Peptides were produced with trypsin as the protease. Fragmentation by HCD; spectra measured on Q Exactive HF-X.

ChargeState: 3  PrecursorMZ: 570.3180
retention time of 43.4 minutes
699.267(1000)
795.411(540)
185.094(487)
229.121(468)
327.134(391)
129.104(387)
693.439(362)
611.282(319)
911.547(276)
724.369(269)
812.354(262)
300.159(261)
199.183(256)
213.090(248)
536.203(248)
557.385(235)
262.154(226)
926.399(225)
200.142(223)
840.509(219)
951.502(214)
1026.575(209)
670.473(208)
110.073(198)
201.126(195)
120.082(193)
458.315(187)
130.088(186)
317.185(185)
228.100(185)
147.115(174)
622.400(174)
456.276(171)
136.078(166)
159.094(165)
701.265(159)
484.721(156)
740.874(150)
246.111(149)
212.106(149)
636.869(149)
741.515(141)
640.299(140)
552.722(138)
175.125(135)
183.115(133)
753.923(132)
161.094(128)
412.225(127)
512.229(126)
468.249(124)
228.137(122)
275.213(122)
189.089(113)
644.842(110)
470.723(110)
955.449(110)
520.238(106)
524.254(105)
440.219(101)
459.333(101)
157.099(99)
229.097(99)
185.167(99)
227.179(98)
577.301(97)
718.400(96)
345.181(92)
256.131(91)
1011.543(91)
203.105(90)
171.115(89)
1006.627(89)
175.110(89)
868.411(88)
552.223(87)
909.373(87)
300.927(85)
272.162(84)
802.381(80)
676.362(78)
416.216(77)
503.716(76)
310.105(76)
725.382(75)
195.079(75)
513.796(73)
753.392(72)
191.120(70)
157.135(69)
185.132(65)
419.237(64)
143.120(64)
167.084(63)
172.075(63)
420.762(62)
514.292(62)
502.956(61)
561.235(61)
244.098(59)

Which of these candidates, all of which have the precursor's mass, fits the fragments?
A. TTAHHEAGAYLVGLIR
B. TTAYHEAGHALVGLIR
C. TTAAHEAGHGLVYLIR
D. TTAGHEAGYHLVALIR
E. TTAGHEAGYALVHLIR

Candidate B: TTAYHEAGHALVGLIR. Compare the matched b and y ions: 7 for A, 10 for B, 5 for C, 3 for D and 3 for E.

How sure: 99%
Fragment matches: immonium H 110.073, immonium Y 136.078, a2 175.110, b2-H2O 185.094, b2 203.105, b3-H2O 256.131, y4 458.315, b9(2+) 484.721, b10(2+) 520.238, y5 557.385, y12(2+) 636.869, y6 670.473, y13(2+) 718.400, y7 741.515, y14(2+) 753.923, y10 1006.627
Probably mixed in: TSGVAISFDSR, charge 2, m/z 570.30; its peaks: b2 189.089, b3 246.111, y2 262.154, b4 345.181, b5 416.216, y4 524.254, y5 611.282, y6 724.369, y7 795.411, y9 951.502